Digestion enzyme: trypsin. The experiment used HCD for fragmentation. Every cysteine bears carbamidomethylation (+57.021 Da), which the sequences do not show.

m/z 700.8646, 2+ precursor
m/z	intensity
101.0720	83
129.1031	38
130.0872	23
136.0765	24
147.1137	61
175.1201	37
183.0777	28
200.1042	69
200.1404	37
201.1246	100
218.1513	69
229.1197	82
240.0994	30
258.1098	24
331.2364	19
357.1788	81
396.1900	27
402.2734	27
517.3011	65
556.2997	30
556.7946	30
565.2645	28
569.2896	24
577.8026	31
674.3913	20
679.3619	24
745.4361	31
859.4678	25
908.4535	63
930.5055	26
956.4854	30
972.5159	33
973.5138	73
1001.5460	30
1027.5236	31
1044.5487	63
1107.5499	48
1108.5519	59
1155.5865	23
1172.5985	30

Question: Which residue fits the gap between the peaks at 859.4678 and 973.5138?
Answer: Gap of 114.0460 observed, consistent with residue mass 114.0429 for asparagine (N).

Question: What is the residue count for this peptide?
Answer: It contains 13 residues.

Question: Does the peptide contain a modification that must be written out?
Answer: Yes. Mods: citrullination on R8.

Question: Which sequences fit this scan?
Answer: VEQANNAR[Deamidated]DALAK 0.98

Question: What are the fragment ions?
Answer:
mz,ion
201.1246,a2
101.0720,immonium Q
229.1197,b2
357.1788,b3
973.5138,y9
218.1513,y2
200.1042,internal QA
517.3011,y5
1044.5487,y10
147.1137,y1
129.1031,y1-H2O
200.1404,y2-H2O
1027.5236,y10-NH3
577.8026,y11-H2O++
240.0994,internal EQ-H2O
1172.5985,y11
956.4854,y9-NH3
402.2734,y4
859.4678,y8
258.1098,internal EQ
1155.5865,y11-NH3
130.0872,y1-NH3
674.3913,y6
331.2364,y3

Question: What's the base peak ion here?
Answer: The peak at m/z 201.1246 comes from a2, that is, the first 2 residues (VE), charge 1+, minus CO.

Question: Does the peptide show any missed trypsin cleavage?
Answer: No, none.

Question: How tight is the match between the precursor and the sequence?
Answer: Calculation gives m/z 700.8601, hence an error of +6.5 ppm.